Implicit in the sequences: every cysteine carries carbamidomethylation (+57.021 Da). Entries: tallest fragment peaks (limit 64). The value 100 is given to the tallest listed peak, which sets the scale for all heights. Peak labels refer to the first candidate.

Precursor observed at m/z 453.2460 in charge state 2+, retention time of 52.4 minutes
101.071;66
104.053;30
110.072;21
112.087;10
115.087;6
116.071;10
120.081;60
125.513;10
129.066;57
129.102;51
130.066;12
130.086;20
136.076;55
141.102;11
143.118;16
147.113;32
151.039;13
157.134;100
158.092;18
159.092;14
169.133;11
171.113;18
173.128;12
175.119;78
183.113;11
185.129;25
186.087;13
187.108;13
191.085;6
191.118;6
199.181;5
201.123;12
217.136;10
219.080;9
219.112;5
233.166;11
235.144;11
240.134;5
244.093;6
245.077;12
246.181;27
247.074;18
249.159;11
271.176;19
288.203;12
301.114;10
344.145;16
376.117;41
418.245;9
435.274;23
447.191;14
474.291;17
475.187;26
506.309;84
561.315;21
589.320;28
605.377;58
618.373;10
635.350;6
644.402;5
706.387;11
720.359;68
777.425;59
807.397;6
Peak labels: {"a2": 101.071, "imm(R-NH3)": 112.087, "imm(F)": 120.081, "b2": 129.066, "a3": 158.092, "y1": 175.119, "b3": 186.087, "internal AGD": 244.093, "y2-NH3": 271.176, "y2": 288.203, "b4": 301.114, "y3-NH3": 418.245, "y3": 435.274, "y4": 506.309, "y5": 605.377, "y7": 777.425}
Top candidate: GAGDVAFIR, near certain, 99%
From protein: Lactotransferrin (LTF, P02788) | Residues: 221-229 | Measured neutral mass: 904.477 Da | Termini: one end was not made by the enzyme | Order taken from the database: G1-A2

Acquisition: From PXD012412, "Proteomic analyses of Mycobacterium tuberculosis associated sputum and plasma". Organisms in this study: Mycobacterium tuberculosis and Homo sapiens. Sample details: extract: FASP tryptic digest. Proteins were digested with trypsin. The spectra come from Q Exactive, and fragmentation was by HCD.